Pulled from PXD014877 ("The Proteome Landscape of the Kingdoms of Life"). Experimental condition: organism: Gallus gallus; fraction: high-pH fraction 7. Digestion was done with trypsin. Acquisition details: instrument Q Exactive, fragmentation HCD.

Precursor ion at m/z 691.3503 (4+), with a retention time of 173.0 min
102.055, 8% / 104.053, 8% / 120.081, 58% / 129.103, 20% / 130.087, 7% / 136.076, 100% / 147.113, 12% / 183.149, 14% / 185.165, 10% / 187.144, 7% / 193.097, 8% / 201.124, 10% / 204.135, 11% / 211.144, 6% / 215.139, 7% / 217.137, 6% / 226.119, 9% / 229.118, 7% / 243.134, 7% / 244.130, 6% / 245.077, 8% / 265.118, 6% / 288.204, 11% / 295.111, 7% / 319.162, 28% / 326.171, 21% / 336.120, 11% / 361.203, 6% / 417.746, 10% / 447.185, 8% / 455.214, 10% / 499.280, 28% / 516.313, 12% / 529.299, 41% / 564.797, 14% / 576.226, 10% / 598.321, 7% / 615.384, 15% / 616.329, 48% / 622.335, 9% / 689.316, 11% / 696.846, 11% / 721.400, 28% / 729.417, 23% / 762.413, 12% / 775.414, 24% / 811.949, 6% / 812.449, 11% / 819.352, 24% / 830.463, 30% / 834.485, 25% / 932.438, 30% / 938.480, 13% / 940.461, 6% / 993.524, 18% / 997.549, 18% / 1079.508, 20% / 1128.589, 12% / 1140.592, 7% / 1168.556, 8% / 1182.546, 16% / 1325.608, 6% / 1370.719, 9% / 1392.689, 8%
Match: KH[+57.0215]GLEVIYMIEPIDEYC[+57.0215]VQQLK
ID confidence: 40%
Other possibilities: K[+57.0215]HGLEVIYMIEPIDEYC[+57.0215]VQQLK - 25%; KHGLE[+57.0215]VIYMIEPIDEYC[+57.0215]VQQLK - 10%
The site of the modification is ambiguous.
Peak assignments (best match): 102.055 = immonium E, 104.053 = immonium M, 129.103 = y1-H2O, 130.087 = y1-NH3, 136.076 = immonium Y, 147.113 = y1, 326.171 = internal PID, 361.203 = b6 2+, 417.746 = b7 2+, 455.214 = internal EPID, 499.280 = b8 2+, 516.313 = y4, 564.797 = b9 2+, 615.384 = y5, 622.335 = b5, 696.846 = y11 2+, 721.400 = b6, 775.414 = y6, 834.485 = b7, 938.480 = y7, 997.549 = b8, 1128.589 = b9, 1182.546 = y9, 1370.719 = b11, 1392.689 = y11